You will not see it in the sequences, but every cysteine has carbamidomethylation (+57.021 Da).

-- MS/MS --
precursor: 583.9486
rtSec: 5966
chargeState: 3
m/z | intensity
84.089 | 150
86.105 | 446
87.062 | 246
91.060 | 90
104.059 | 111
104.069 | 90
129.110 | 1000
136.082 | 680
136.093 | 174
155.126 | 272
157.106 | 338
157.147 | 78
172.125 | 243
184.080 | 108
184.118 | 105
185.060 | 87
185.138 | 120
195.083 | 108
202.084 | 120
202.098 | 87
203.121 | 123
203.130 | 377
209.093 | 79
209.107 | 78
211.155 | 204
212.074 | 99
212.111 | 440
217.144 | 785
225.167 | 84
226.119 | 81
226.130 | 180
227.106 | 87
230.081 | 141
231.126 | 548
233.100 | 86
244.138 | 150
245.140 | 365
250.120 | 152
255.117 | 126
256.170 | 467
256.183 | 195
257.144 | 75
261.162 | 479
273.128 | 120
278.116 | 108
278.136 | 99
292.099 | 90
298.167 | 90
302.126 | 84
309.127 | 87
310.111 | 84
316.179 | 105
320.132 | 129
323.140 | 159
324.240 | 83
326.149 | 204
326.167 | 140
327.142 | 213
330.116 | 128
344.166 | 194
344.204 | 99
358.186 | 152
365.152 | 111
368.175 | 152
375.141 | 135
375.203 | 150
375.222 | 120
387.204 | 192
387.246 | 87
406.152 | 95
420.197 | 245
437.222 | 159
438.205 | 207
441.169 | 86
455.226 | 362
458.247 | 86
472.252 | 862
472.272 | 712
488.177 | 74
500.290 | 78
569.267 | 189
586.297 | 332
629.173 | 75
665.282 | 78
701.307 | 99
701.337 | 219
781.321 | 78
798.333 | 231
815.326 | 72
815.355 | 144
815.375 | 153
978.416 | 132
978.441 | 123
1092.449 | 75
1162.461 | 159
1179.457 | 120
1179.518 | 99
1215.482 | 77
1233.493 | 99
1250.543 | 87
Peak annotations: 375.203: y3 +NNK | 472.252: y4 +P | 586.297: y5 +N | 815.355: y7 +ND | 978.416: y8 +Y | 1179.518: y10 +SN | 1250.543: y11 +A | 256.170: b3 +GVV | 387.204: b4 +M | 500.290: b5 +I | 455.226: y4-NH3 | 569.267: y5-NH3 | 798.333: y7-NH3 | 1162.461: y10-NH3 | 1233.493: y11-NH3
Best match: GVVMIASNYNDNPNNK (99%)
PTMs: none; Bonds covered: 9 of 15; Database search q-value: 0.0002; Protein match: CAG pathogenicity island protein 12 (cagT, Q9ZLU5); Position in protein: 130-145; Protein's organism: Helicobacter pylori; Precursor neutral mass: 1748.824 Da; Stretches of unproven order: G1-V3, S7-N8, N10-D11, N14-K16

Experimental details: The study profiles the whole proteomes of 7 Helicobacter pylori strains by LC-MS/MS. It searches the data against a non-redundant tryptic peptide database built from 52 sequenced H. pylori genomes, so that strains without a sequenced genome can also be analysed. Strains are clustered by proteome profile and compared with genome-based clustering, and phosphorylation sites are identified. Experimental condition: organism: Helicobacter pylori. Digestion enzyme: trypsin.